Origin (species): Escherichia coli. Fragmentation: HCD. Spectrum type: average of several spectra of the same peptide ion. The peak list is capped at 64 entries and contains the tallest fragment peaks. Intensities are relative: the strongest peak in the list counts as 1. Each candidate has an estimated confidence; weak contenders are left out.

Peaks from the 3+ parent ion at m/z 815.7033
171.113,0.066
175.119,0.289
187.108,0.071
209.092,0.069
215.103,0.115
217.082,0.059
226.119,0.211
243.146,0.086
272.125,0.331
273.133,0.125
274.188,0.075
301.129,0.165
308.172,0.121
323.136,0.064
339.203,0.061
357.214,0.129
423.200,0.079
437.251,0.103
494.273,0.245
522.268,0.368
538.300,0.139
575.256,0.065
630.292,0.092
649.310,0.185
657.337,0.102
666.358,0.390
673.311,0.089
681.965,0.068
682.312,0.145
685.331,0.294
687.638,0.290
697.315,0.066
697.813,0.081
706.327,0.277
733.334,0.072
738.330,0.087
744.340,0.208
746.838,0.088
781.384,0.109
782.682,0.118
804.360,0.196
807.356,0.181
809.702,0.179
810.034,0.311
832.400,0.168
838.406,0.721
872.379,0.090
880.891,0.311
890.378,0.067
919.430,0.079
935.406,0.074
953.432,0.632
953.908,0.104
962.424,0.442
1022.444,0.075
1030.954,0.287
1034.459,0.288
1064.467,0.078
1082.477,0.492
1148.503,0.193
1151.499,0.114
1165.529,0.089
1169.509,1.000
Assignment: VDGLHYFSDNKSEDGDQTYVR
P(correct): 99%
Mods: none; Formula: C105H153N29O39; Explained intensity: 90%
Ions assigned:
1169.51 → y10
838.41 → y7
953.43 → y8
1082.48 → y9
962.42 → y16(2+)
666.36 → y5
522.27 → b5
272.13 → b3
810.03 → p-NH3(3+)
880.89 → y15(2+)
685.33 → b6
175.12 → y1
1034.46 → b9
1030.95 → y17(2+)
706.33 → y12(2+)
494.27 → a5
744.34 → y19(3+)
804.36 → b14(2+)
1148.50 → b10
649.31 → y11(2+)
807.36 → y14(2+)
809.70 → p-H2O(3+)
832.40 → b7
301.13 → internal HY
682.31 → b12(2+)
538.30 → y4
273.13 → internal HY-CO
308.17 → internal GLH
782.68 → y20(3+)
215.10 → b2
1151.50 → y10-H2O
781.38 → y6
953.91 → y16-NH3(2+)
437.25 → y3
657.34 → a6
630.29 → b11-NH3(2+)
872.38 → y15-NH3(2+)
673.31 → b12-H2O(2+)
746.84 → b13(2+)
738.33 → b13-NH3(2+)
243.15 → internal NK
697.81 → y12-NH3(2+)
919.43 → b8
423.20 → internal DGLH
1064.47 → y9-H2O
1022.44 → y17-NH3(2+)
274.19 → y2
187.11 → a2
890.38 → b16(2+)
171.11 → internal GL
697.32 → y12-H2O(2+)
217.08 → internal SE